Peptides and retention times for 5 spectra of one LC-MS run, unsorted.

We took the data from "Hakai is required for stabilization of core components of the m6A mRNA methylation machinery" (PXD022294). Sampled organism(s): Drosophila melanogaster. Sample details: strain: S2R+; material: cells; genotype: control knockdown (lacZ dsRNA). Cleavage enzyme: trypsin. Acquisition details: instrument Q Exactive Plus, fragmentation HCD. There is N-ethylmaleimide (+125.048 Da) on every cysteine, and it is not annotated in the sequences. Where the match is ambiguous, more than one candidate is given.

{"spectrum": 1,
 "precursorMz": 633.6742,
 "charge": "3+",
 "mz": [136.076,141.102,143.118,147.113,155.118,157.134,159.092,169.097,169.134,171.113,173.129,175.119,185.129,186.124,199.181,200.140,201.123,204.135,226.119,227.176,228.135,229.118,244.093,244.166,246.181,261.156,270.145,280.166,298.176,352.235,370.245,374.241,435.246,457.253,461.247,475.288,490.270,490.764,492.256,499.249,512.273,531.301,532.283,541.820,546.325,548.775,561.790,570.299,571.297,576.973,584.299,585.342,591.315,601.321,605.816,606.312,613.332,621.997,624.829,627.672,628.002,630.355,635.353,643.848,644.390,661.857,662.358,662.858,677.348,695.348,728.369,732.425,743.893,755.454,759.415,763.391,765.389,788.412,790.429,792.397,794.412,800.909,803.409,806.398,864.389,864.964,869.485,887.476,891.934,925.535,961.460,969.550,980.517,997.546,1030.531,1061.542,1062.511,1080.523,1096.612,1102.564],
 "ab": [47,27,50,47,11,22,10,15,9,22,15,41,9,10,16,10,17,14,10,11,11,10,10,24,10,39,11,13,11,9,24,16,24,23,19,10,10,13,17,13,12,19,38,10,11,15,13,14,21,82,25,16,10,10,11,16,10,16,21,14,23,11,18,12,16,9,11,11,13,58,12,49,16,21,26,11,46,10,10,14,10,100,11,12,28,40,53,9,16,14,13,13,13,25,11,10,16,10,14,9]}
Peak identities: 141.102 [b3-H2O²⁺]; 143.118 [a2]; 147.113 [y1]; 159.092 [immonium W]; 171.113 [b2]; 186.124 [y2-H2O]; 200.140 [internal KA]; 204.135 [y2]; 228.135 [internal VQ]; 244.093 [internal NE]; 261.156 [y3]; 352.235 [b4-H2O]; 370.245 [b4]; 374.241 [y4]; 435.246 [y9²⁺]; 475.288 [y5]; 490.270 [y10-H2O²⁺]; 490.764 [y10-NH3²⁺]; 546.325 [y6]; 576.973 [y16³⁺]; 584.299 [b10²⁺]; 613.332 [b6]; 624.829 [b11-H2O²⁺]; 627.672 [p-H2O³⁺]; 628.002 [p-NH3³⁺]; 643.848 [y12²⁺]; 677.348 [b12²⁺]; 732.425 [y8]; 763.391 [b14²⁺]; 765.389 [y14²⁺]; 792.397 [y15-NH3²⁺]; 800.909 [y15²⁺]; 803.409 [b7]; 864.964 [y16²⁺]; 869.485 [y9]; 980.517 [y10-NH3]; 997.546 [y10]; 1030.531 [b9]; 1096.612 [y11]
Possible identities: {"GLKANEW[Trp->Kynurenin]VQHVSATLGGK": "probable, 90%"}
Recorded at 123.4 min

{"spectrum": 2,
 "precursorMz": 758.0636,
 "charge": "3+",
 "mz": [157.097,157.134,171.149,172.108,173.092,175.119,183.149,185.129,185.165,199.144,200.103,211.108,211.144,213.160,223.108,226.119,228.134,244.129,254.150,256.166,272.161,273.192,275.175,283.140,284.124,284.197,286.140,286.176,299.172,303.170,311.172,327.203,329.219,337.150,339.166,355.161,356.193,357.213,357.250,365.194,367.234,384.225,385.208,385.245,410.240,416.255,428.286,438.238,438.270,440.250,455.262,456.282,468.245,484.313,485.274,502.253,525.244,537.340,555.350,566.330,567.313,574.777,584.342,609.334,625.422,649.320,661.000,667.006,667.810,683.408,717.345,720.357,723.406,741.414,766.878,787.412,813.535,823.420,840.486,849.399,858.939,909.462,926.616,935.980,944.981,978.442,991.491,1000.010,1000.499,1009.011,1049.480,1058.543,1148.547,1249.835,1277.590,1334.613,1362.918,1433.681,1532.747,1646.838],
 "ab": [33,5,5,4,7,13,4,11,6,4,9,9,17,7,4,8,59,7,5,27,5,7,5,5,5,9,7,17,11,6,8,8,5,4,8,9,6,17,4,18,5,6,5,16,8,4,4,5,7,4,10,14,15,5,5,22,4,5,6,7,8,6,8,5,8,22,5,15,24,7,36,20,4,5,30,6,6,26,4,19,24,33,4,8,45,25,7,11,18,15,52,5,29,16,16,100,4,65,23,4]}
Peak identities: 157.097 [b2]; 157.134 [internal AL-CO]; 171.149 [internal VV-CO]; 172.108 [internal QA-CO]; 173.092 [internal AT]; 175.119 [y1]; 185.129 [internal AL]; 185.165 [internal LV-CO]; 199.144 [internal VV]; 200.103 [internal QA]; 213.160 [internal LV]; 226.119 [internal ATA-H2O]; 228.134 [internal VQ]; 244.129 [internal ATA]; 256.166 [b3]; 284.197 [internal ALV]; 286.140 [internal VGE]; 286.176 [internal TAL]; 299.172 [internal VQA]; 327.203 [internal VVQ]; 357.213 [internal ATAL]; 365.194 [y2]; 384.225 [b4]; 385.208 [internal VVGE]; 385.245 [internal TALV]; 438.238 [b5-NH3]; 455.262 [b5]; 502.253 [y3]; 525.244 [y8²⁺]; 574.777 [y9²⁺]; 609.334 [b7-H2O]; 649.320 [y4]; 667.810 [y11²⁺]; 717.345 [y12²⁺]; 720.357 [y5]; 723.406 [b8-NH3]; 766.878 [y13²⁺]; 823.420 [y14²⁺]; 849.399 [y6]; 858.939 [y15²⁺]; 909.462 [y16²⁺]; 935.980 [y17-H2O²⁺]; 944.981 [y17²⁺]; 978.442 [y7]; 1000.010 [y18-H2O²⁺]; 1000.499 [y18-NH3²⁺]; 1009.011 [y18²⁺]; 1049.480 [y8]; 1058.543 [y19²⁺]; 1148.547 [y9]; 1277.590 [y10]; 1334.613 [y11]; 1433.681 [y12]; 1532.747 [y13]
Possible identities: {"GVVQATALVVGEVAEEAFHW[Trp->Kynurenin]R": "probable, 90%"}
Recorded at 217.1 min

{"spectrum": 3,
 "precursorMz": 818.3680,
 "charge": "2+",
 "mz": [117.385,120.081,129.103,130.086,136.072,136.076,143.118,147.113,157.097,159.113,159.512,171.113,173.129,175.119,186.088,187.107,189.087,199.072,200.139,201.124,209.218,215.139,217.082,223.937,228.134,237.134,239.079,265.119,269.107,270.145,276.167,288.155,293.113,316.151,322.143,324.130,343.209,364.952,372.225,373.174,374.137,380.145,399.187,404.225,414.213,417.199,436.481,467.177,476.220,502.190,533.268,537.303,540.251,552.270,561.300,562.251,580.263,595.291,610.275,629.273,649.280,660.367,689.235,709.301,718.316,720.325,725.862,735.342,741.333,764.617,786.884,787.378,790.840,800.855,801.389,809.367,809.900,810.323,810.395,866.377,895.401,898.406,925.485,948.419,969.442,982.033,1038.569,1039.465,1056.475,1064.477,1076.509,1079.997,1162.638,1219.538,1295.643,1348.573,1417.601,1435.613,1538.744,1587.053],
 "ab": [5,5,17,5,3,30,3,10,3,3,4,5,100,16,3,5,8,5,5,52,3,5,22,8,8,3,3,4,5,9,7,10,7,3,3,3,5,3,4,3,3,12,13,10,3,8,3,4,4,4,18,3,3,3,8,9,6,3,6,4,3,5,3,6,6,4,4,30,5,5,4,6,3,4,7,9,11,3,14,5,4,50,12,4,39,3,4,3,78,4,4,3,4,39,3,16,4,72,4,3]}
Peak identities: 136.076 [immonium Y]; 159.113 [internal VS-CO]; 173.129 [a2]; 175.119 [y1]; 187.107 [internal VS]; 189.087 [internal SE-CO]; 199.072 [internal SE-H2O]; 201.124 [b2]; 217.082 [internal SE]; 265.119 [internal EY-CO]; 270.145 [b3-H2O]; 276.167 [y2]; 288.155 [b3]; 293.113 [internal EY]; 316.151 [internal VSE]; 322.143 [internal YSA]; 380.145 [internal SEY]; 399.187 [b4-H2O]; 404.225 [y3]; 417.199 [b4]; 467.177 [internal SEYS]; 476.220 [y7-H2O²⁺]; 533.268 [y4]; 552.270 [a5]; 562.251 [b5-H2O]; 580.263 [b5]; 610.275 [y9²⁺]; 649.280 [b6-H2O]; 709.301 [y11-H2O²⁺]; 718.316 [y11²⁺]; 720.325 [b7-H2O]; 735.342 [y5]; 809.367 [p-H2O²⁺]; 898.406 [y6]; 969.442 [y7]; 1056.475 [y8]; 1219.538 [y9]; 1348.573 [y10]; 1417.601 [y11-H2O]; 1435.613 [y11]
Possible identities: {"TVSEYSAYW[Oxidation]EQTR": "probable, 90%"}
Recorded at 105.3 min

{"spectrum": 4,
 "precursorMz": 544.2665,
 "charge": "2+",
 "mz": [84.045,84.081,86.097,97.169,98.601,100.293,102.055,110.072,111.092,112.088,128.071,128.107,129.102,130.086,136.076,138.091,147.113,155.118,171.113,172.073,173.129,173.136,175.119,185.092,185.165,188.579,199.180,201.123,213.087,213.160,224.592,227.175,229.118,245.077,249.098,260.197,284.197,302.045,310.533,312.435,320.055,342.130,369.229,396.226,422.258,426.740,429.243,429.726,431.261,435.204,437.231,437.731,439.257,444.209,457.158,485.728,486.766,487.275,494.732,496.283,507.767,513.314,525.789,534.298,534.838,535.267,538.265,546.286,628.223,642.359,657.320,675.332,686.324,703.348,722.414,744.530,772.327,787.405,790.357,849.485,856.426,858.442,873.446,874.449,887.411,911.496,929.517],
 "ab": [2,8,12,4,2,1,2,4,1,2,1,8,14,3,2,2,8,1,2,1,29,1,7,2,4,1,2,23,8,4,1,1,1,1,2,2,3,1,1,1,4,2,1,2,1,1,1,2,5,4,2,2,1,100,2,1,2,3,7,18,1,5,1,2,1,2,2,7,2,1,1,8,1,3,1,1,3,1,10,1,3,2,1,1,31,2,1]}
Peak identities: 84.045 [immonium E-H2O]; 84.081 [immonium K-NH3]; 86.097 [immonium L/I]; 102.055 [immonium E]; 129.102 [y1-H2O]; 130.086 [y1-NH3]; 147.113 [y1]; 172.073 [internal GN]; 173.129 [a2]; 185.092 [internal PD-CO]; 201.123 [b2]; 213.087 [internal PD]; 245.077 [internal DE]; 260.197 [y2]; 342.130 [internal PDE]; 431.261 [y4]; 435.204 [y8-H2O²⁺]; 444.209 [y8²⁺]; 457.158 [internal PDEN[Deamidated]]; 485.728 [y9-H2O²⁺]; 494.732 [y9²⁺]; 535.267 [p-H2O²⁺]; 546.286 [y5]; 628.223 [internal PDEN[Deamidated]GN]; 657.320 [y6-H2O]; 675.332 [y6]; 790.357 [y7]; 887.411 [y8]
Possible identities: {"VTPDEN[Deamidated]GNIK": "confident, 99%"}
Recorded at 35.2 min

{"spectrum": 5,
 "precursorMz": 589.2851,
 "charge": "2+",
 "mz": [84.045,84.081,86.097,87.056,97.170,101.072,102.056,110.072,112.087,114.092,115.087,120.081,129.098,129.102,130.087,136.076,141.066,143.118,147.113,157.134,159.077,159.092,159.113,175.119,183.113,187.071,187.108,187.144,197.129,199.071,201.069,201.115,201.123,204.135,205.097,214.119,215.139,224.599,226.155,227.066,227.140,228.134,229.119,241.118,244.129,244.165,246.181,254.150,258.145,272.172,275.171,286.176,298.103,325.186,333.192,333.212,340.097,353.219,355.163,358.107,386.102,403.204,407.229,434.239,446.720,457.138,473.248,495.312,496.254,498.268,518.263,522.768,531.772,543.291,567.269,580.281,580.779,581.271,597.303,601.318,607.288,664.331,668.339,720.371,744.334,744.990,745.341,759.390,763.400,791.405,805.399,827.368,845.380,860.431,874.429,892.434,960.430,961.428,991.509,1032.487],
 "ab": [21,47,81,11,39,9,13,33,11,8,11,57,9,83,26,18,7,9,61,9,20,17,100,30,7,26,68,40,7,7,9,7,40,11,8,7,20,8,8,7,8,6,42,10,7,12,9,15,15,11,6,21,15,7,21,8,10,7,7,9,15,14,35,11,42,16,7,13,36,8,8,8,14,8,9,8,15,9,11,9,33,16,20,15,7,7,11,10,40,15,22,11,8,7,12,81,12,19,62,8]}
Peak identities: 84.081 [immonium K-NH3]; 110.072 [immonium H]; 129.102 [y1-H2O]; 130.087 [y1-NH3]; 136.076 [immonium Y]; 147.113 [y1]; 159.077 [a2]; 159.092 [immonium W]; 187.071 [b2]; 258.145 [a3]; 333.192 [y2]; 355.163 [b4-H2O]; 403.204 [y6²⁺]; 434.239 [y3]; 446.720 [y7²⁺]; 496.254 [y8²⁺]; 522.768 [y9-H2O²⁺]; 531.772 [y9²⁺]; 580.281 [p-H2O²⁺]; 581.271 [b6]; 597.303 [y4]; 668.339 [y5]; 744.334 [b7]; 805.399 [y6]; 827.368 [b8-H2O]; 845.380 [b8]; 874.429 [y7-H2O]; 892.434 [y7]; 991.509 [y8]
Possible identities: {"N[Deamidated]AVSHAYTWK": "confident, 99%"}
Recorded at 82.3 min